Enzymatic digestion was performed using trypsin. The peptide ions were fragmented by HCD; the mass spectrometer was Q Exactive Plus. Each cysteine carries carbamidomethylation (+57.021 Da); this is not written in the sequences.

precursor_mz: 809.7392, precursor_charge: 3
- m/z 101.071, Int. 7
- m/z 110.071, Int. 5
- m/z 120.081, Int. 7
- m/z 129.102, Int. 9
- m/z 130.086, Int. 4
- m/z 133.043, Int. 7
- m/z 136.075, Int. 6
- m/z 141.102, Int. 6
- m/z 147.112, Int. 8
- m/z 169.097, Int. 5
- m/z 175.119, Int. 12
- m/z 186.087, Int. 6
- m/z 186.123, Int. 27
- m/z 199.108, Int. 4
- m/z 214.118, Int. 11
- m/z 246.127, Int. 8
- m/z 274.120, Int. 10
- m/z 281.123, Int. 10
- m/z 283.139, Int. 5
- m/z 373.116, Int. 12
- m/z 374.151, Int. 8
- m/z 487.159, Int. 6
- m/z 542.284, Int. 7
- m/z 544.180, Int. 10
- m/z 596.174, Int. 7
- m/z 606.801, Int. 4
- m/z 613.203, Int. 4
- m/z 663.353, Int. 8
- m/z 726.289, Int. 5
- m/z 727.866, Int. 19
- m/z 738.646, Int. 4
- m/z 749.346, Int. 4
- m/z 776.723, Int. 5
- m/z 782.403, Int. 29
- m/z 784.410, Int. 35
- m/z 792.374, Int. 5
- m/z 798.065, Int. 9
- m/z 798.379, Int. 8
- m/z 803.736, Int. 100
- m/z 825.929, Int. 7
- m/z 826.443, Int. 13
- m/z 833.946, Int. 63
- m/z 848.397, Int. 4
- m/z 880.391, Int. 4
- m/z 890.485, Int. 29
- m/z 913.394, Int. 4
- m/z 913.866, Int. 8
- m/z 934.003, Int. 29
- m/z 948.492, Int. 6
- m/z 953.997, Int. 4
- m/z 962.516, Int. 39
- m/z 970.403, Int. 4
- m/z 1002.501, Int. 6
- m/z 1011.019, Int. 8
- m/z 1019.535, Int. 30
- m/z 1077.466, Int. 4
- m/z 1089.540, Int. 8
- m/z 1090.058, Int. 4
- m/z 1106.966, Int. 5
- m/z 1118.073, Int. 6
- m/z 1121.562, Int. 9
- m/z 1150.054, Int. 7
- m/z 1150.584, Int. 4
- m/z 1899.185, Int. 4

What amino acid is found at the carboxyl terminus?
R (arginine).

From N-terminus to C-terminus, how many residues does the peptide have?
Residues: 22.

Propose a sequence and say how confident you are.
QGGM[+15.9949]NGSIVLELERPENQGLNR, probability 99%

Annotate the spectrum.
101.07 [a_1], 175.12 [y_1], 186.09 [b_2], 373.12 [b_4-NH3], 487.16 [b_5-NH3], 542.28 [y_9^2], 544.18 [b_6-NH3], 606.80 [y_10^2], 663.35 [y_11^2], 727.87 [y_12^2], 784.41 [y_13^2], 803.74 [parent-H2O^3], 833.95 [y_14^2], 890.49 [y_15^2], 934.00 [y_16^2], 954.00 [y_17-NH3^2], 962.52 [y_17^2], 1011.02 [y_18-NH3^2], 1019.54 [y_18^2], 1121.56 [y_20^2]